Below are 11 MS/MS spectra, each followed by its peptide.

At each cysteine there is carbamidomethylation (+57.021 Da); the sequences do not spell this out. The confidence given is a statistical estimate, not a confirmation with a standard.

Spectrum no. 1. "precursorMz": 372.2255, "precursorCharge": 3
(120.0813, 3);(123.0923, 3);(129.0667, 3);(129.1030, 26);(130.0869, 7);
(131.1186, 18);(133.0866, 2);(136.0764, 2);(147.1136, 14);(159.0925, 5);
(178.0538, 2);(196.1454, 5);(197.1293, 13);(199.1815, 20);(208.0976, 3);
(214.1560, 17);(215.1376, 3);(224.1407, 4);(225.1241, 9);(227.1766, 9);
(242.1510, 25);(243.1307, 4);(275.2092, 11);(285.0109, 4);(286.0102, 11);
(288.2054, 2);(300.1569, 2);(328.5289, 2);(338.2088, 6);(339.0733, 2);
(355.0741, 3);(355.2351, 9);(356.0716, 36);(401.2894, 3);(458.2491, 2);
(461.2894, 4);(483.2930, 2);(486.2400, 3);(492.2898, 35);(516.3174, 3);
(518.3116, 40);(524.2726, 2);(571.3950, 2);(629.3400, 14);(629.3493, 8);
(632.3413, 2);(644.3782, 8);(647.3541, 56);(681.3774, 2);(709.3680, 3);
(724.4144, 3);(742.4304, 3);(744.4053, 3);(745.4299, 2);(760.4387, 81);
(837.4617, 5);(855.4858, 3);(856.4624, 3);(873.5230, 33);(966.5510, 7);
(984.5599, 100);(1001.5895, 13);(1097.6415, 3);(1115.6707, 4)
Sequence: IQILEGWKK, probability 0.99
Share of listed intensity explained: 74%; Bonds covered: 8 of 8
Fragment annotation:
mz,ion
129.1030,y1-H2O
130.0869,y1-NH3
147.1136,y1
159.0925,imm. W
199.1815,int(IL-CO)
214.1560,a2
224.1407,b2-H2O
225.1241,b2-NH3
227.1766,int(IL)
242.1510,b2
275.2092,y2
300.1569,int(LEG)
338.2088,b3-NH3
355.2351,b3
461.2894,y3
486.2400,int(LEGW)
492.2898,y8-H2O^2
518.3116,y4
629.3400,y5-H2O
647.3541,y5
742.4304,y6-H2O
760.4387,y6
873.5230,y7
984.5599,y8-NH3
1001.5895,y8

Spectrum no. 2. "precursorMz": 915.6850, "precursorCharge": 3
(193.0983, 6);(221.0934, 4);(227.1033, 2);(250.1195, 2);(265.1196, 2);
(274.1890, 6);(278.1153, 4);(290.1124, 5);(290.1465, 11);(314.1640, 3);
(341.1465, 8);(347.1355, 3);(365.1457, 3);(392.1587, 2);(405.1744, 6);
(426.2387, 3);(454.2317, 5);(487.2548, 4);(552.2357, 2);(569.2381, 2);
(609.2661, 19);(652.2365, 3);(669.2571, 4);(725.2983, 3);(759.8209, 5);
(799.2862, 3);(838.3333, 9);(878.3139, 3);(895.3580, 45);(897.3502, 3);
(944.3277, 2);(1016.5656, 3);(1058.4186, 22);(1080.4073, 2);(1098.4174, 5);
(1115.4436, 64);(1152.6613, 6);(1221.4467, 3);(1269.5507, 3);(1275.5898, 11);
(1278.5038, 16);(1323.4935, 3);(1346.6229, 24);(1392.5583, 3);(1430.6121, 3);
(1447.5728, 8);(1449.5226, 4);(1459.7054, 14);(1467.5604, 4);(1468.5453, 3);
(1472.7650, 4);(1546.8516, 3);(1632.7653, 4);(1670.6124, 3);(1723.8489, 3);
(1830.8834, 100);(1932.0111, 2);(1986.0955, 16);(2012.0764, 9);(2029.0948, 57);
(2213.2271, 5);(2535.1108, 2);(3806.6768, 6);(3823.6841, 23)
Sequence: GSYGGFDDYGGYNNYGYGNDGFDDR, probability 0.98
Share of listed intensity explained: 39%; Bonds covered: 13 of 24
Fragment annotation:
mz,ion
278.1153,int(YGG)
290.1124,b3-H2O
290.1465,y2
347.1355,b4-H2O
365.1457,b4
392.1587,int(YNN)
405.1744,y3
552.2357,y4
569.2381,b6
609.2661,y5
799.2862,b8
838.3333,y7
895.3580,y8
1058.4186,y9
1080.4073,y19-NH3^2
1098.4174,y10-NH3
1115.4436,y10
1221.4467,b12-H2O
1278.5038,y11
1392.5583,y12
1449.5226,b14-H2O
1467.5604,b14
1670.6124,b16-NH3

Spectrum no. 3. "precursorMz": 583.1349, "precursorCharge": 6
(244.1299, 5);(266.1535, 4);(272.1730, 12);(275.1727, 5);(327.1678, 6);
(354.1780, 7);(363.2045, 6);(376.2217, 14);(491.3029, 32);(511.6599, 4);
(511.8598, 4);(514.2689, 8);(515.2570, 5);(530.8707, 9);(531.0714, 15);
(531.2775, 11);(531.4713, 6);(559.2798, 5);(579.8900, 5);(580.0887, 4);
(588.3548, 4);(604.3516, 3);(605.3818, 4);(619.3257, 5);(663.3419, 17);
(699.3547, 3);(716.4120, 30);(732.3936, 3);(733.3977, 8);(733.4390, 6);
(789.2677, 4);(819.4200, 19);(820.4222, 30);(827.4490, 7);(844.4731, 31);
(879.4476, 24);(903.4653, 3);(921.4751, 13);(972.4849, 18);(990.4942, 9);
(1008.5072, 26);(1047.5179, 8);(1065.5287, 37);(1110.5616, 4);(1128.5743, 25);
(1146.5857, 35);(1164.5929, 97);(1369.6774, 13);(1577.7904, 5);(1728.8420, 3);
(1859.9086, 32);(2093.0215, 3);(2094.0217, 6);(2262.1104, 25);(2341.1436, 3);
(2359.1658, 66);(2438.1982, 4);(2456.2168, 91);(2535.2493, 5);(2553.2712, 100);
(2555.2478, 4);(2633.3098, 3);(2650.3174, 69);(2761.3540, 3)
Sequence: KPPPAPQQPPPPPAPHPQQHPQQHPQNQAHGK, probability 0.90
Share of listed intensity explained: 53%; Bonds covered: 12 of 31
Fragment annotation:
mz,ion
266.1535,int(PPA)
354.1780,int(PQQ)
363.2045,int(PPPA)
491.3029,b5
588.3548,b6
619.3257,int(PPAPQQ)
716.4120,b7
827.4490,b8-NH3
844.4731,b8
879.4476,y8
1047.5179,y18^2
1369.6774,y12
1577.7904,y29-NH3^2
1859.9086,y16
2094.0217,y18
2262.1104,y20
2359.1658,y21
2456.2168,y22
2553.2712,y23
2633.3098,y24-NH3
2650.3174,y24
2761.3540,y25-NH3

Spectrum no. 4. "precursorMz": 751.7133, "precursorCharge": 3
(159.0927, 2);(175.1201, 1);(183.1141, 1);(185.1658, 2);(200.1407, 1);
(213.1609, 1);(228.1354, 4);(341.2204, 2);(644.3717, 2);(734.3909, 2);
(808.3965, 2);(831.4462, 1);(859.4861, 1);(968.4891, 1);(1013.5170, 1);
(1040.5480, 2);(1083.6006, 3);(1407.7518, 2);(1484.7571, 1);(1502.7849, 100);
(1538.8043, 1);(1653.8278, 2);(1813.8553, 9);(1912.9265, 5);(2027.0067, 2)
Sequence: GAVLVCDMSSNFLSKPVDVSK, probability 0.90
Share of listed intensity explained: 20%; Bonds covered: 8 of 20
Fragment annotation:
mz,ion
200.1407,a3
228.1354,b3
341.2204,b4
644.3717,y6
859.4861,y8
1013.5170,y18^2
1407.7518,y13
1538.8043,y14
1653.8278,y15
1813.8553,y16
1912.9265,y17

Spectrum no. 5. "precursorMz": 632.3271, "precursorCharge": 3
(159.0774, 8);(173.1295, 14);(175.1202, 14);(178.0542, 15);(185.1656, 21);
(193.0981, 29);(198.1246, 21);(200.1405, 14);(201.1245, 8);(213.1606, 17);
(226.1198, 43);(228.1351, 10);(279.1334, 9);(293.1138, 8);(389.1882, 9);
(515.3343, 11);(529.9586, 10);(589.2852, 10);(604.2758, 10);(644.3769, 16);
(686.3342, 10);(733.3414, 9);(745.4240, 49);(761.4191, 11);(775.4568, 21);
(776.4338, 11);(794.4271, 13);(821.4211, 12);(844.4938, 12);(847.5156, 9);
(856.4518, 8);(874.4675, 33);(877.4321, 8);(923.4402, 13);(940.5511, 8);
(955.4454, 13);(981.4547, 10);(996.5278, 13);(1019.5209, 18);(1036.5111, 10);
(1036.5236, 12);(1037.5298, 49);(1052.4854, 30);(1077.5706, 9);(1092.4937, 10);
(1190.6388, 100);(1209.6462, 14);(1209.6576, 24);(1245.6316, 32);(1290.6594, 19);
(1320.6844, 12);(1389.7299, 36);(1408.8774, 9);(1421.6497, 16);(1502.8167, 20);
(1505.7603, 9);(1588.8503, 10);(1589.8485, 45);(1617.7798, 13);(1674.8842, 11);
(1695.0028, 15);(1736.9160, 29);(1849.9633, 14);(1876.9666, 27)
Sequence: GTFSLVIHAVHEEDRGK, probability 0.90
Share of listed intensity explained: 14%; Bonds covered: 5 of 16
Fragment annotation:
mz,ion
159.0774,b2
1290.6594,y11
1389.7299,y12
1502.8167,y13
1589.8485,y14
1736.9160,y15

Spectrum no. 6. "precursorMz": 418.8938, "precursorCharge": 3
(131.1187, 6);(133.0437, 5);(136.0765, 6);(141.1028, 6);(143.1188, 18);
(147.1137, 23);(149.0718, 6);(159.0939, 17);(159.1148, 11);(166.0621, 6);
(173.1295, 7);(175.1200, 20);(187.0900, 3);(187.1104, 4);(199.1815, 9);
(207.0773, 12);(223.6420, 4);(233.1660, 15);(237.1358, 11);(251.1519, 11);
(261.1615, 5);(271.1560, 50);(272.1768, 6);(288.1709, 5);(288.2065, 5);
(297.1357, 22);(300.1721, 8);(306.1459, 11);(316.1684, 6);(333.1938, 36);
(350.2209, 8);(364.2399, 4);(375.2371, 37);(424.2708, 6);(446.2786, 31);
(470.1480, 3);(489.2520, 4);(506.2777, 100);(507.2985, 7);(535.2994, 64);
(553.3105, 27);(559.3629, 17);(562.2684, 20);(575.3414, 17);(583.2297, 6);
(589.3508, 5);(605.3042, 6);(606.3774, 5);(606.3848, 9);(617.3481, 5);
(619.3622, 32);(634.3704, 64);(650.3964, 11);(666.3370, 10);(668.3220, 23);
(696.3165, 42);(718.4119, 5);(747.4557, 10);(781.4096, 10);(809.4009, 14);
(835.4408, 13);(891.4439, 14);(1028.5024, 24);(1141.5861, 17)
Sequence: LIHDGCLLWK, probability 0.99
Share of listed intensity explained: 29%; Bonds covered: 7 of 9
Fragment annotation:
mz,ion
133.0437,imm. C(cam)
147.1137,y1
159.0939,imm. W
199.1815,a2
223.6420,y3^2
316.1684,y2-NH3
333.1938,y2
364.2399,b3
446.2786,y3
470.1480,int(HDGC)
559.3629,y4
668.3220,a6
696.3165,b6
781.4096,a7
809.4009,b7
891.4439,y7
1028.5024,y8
1141.5861,y9

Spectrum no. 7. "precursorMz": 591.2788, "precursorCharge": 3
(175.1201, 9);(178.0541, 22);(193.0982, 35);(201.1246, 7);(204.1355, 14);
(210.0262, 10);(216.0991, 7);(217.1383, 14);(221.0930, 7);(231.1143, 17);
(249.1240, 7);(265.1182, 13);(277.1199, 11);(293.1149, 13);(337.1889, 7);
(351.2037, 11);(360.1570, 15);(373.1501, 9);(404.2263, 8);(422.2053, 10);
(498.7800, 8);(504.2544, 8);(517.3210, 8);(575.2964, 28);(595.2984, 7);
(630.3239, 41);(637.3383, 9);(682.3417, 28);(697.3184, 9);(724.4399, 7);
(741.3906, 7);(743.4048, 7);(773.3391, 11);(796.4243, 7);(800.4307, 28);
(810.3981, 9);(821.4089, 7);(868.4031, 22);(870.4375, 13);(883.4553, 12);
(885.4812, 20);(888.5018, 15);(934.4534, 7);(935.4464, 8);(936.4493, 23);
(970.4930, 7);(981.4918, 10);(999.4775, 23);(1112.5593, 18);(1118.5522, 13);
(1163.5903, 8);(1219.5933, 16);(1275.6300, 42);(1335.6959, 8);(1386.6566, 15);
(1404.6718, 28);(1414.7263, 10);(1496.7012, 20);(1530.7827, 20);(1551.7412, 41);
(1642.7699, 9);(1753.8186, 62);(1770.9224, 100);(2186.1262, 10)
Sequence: QFNYTHICAGASAFGK, probability 0.90
Share of listed intensity explained: 13%; Bonds covered: 8 of 15
Fragment annotation:
mz,ion
204.1355,y2
351.2037,y3
373.1501,b3-NH3
637.3383,y7
773.3391,b6-H2O
868.4031,y9
981.4918,y10
1118.5522,y11
1219.5933,y12
1496.7012,y14

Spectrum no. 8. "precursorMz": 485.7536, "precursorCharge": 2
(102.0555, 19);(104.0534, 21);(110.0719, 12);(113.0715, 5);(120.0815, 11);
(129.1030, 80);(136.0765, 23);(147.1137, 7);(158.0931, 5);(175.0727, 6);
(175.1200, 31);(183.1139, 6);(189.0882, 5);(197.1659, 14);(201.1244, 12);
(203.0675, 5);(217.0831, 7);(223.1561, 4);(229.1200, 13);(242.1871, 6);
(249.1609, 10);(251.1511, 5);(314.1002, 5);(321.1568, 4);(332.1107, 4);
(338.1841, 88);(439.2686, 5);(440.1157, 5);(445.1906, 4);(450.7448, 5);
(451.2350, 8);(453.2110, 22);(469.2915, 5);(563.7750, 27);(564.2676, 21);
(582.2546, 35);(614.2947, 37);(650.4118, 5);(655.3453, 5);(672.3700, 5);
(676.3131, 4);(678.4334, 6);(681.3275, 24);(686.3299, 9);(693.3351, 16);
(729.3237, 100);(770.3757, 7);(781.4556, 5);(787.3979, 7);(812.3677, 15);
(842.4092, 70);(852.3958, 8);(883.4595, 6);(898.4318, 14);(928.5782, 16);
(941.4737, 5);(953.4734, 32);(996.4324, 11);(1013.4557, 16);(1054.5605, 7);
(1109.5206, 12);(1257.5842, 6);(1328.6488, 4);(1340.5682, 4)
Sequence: KIDYFER, probability 0.99
Share of listed intensity explained: 31%; Bonds covered: 5 of 6
Fragment annotation:
mz,ion
102.0555,imm. E
120.0815,imm. F
136.0765,imm. Y
158.0931,y1-NH3
175.1200,y1
242.1871,b2
451.2350,y3
614.2947,y4
729.3237,y5
842.4092,y6

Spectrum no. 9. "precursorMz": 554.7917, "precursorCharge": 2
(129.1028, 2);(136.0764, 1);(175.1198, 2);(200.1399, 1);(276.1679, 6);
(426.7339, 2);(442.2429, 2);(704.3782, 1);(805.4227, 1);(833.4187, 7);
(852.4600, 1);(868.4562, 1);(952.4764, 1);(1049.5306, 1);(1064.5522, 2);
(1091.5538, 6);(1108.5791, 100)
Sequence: RAEFTVETR, probability 0.90
Share of listed intensity explained: 85%; Bonds covered: 4 of 8
Fragment annotation:
mz,ion
175.1198,y1
276.1679,y2
704.3782,b6
805.4227,a7
833.4187,b7
952.4764,y8
1108.5791,precursor

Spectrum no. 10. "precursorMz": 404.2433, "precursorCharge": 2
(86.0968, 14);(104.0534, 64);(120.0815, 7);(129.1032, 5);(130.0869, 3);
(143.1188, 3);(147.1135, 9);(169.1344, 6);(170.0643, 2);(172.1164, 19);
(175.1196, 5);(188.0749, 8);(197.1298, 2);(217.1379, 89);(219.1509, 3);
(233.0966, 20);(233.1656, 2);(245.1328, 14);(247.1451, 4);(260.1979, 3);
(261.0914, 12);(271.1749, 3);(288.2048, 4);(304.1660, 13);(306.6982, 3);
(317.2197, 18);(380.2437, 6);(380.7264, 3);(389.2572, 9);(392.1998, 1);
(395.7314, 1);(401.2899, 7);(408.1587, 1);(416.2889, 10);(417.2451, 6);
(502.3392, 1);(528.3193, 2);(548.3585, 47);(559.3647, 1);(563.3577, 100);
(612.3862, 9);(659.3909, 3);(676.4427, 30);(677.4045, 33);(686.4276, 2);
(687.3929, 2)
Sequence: MIFVGIK, probability 0.99
Share of listed intensity explained: 64%; Bonds covered: 6 of 6
Fragment annotation:
mz,ion
86.0968,imm. L/I
104.0534,imm. M
120.0815,imm. F
129.1032,y1-H2O
130.0869,y1-NH3
147.1135,y1
217.1379,a2
219.1509,int(FV-CO)
245.1328,b2
247.1451,int(FV)
260.1979,y2
304.1660,int(FVG)
317.2197,y3
392.1998,b3
395.7314,precursor-NH3^2
416.2889,y4
563.3577,y5
676.4427,y6

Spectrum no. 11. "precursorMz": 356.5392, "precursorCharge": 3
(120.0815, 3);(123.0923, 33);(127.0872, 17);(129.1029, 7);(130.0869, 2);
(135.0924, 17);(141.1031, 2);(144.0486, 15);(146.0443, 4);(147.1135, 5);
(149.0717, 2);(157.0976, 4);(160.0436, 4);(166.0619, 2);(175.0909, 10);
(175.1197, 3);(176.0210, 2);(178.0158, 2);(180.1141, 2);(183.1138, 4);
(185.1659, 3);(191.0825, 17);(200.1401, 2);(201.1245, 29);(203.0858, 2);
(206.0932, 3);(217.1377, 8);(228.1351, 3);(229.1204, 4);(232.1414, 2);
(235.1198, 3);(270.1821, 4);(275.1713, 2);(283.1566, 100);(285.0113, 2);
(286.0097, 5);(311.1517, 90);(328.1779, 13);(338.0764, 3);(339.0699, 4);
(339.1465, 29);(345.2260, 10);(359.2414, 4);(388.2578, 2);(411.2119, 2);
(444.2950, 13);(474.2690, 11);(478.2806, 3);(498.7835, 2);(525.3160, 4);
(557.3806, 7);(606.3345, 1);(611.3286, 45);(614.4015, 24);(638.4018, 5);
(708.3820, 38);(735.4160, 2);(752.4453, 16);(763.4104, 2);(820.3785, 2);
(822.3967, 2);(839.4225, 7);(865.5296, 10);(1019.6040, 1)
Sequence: AMINLHIQK, probability 0.90
Share of listed intensity explained: 10%; Bonds covered: 8 of 8
Fragment annotation:
mz,ion
129.1029,y1-H2O
130.0869,y1-NH3
147.1135,y1
175.0909,a2
203.0858,b2
275.1713,y2
388.2578,y3
498.7835,y8^2
525.3160,y4
638.4018,y5
735.4160,y6-NH3
752.4453,y6
865.5296,y7

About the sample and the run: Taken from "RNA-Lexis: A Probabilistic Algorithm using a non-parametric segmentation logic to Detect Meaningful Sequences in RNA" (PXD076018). Species of origin: Homo sapiens. Peptides were generated by digestion with trypsin. The spectra were recorded on Orbitrap Exploris 480. Fragment peaks have been charge-reduced to 1+ wherever their charge could be determined.